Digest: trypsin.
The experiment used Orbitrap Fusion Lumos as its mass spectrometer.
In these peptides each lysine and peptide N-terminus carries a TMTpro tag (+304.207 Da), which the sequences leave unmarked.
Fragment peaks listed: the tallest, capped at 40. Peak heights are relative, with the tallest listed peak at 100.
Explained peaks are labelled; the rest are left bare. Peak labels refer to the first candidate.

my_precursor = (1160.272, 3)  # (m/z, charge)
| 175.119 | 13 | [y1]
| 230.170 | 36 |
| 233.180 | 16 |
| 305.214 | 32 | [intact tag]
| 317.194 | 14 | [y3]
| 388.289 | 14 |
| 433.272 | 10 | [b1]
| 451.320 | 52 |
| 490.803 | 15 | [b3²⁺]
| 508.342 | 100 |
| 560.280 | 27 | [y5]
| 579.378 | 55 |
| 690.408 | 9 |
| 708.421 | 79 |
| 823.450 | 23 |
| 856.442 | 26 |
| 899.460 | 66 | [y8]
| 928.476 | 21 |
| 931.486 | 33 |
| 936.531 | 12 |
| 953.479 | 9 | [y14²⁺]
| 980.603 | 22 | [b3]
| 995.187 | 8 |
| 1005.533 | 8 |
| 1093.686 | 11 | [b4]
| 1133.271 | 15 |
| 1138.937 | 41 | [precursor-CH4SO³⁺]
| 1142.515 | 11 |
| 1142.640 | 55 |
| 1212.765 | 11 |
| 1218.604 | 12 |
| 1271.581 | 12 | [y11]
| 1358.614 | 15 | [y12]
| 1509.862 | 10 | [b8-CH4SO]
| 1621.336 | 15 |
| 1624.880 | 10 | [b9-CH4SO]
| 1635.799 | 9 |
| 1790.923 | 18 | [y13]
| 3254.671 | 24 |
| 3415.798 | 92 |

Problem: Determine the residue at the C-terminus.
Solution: Arginine (R)

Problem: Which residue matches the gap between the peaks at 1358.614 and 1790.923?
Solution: Spacing 432.309 -> lysine (K) with a TMTpro tag, residue mass 432.302.

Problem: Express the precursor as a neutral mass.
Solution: 3477.794 Da. Working: subtract the proton mass 1.00728 from the m/z, then multiply by 3.

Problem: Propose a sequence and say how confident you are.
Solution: QKDIFAM[+15.9949]DDKSENEPIENEAAR (99%)